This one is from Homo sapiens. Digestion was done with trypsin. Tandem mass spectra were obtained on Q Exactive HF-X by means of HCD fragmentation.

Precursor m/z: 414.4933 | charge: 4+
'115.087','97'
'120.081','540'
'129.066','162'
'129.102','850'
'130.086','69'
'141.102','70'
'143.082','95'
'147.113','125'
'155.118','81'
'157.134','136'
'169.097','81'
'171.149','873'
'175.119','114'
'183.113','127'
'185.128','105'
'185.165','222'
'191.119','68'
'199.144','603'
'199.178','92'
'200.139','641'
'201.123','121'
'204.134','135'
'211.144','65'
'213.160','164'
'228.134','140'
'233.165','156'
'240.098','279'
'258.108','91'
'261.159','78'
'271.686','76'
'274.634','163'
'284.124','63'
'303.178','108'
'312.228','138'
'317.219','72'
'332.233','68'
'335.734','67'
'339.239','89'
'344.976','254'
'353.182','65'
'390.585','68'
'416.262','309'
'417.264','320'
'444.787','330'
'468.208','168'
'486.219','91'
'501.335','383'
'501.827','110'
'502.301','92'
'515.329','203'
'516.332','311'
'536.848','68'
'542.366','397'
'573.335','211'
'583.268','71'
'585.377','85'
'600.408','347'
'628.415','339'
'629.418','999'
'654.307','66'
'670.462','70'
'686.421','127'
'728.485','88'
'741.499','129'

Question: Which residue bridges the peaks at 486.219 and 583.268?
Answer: Gap 97.049: proline (P), residue mass 97.053.

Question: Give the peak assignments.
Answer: y1 +K (147.113) | y2 +G (204.134) | y3 +K (332.233) | y5 +PL (542.366) | y5^2 (271.686) | y6 +K (670.462) | y6^2 (335.734) | y7 +A (741.499) | y8^2 +F (444.787) | y10^2 +AL (536.848) | y11^2 +P (585.377) | y11^3 (390.585) | b2 +EQ (258.108) | b4 +ID (486.219) | b5 +P (583.268) | b6 +A (654.307) | y1-18 (129.102) | y1-17 (130.086) | b2-18 (240.098) | b3-18 (353.182) | b4-18 (468.208) | int(DPA) (284.124) | int(KPL) (339.239) | Imm-F (120.081)

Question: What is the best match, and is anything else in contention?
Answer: {"EQIDPALFAKPLKGK": 0.99}
Another precursor seems to contribute: VVLVLAGR [z=2] - y1 (175.119) | b2 (199.144) | y3 (303.178) | b3 (312.228) | y4 (416.262) | y5 (515.329) | y6 (628.415)